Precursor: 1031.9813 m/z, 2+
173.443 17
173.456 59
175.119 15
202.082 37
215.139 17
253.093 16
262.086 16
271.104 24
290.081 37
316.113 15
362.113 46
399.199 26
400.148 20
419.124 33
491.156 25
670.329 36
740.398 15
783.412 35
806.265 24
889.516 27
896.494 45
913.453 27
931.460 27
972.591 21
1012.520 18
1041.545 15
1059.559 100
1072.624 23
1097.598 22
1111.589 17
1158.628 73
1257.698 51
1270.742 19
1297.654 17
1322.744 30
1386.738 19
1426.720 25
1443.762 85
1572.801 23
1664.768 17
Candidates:
1. SNC(cam)EEGEVVYIIRDHDK, probability 0.99
Modified residues: carbamidomethylation on C3
Intensity explained: 64%
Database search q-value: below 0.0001
Species: Fusobacterium nucleatum
Neutral mass: 2061.948 Da
Order not shown by the fragments: S1-N2, R13-D14, H15-K17
Matched peaks:
- y8, 1059.559
- y12, 1443.762
- y9, 1158.628
- y10, 1257.698
- b3, 362.113
- y7, 896.494
- b2, 202.082
- internal C(cam)E, 290.081
- y5, 670.329
- y6, 783.412
- internal C(cam)EE, 419.124
- y3, 399.199
- b4, 491.156
- b7, 806.265
- y13, 1572.801
- y11, 1386.738
- b14, 1664.768
- internal DH, 253.093
- internal C(cam)E-CO, 262.086
- y8-H2O, 1041.545
- internal EEG, 316.113

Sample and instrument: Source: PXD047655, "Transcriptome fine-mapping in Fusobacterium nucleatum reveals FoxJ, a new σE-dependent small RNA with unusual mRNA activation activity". The biological source of the sample is Fusobacterium nucleatum subsp. nucleatum ATCC 23726. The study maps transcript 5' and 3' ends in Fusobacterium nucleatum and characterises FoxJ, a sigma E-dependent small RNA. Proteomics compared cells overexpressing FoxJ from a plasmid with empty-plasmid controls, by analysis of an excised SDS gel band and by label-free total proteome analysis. Experimental condition: strain: ATCC 23726; material: cells; genome: NZ_CP028109.1. The peptides result from digestion with trypsin. Instrument: Orbitrap Fusion; fragmentation: HCD.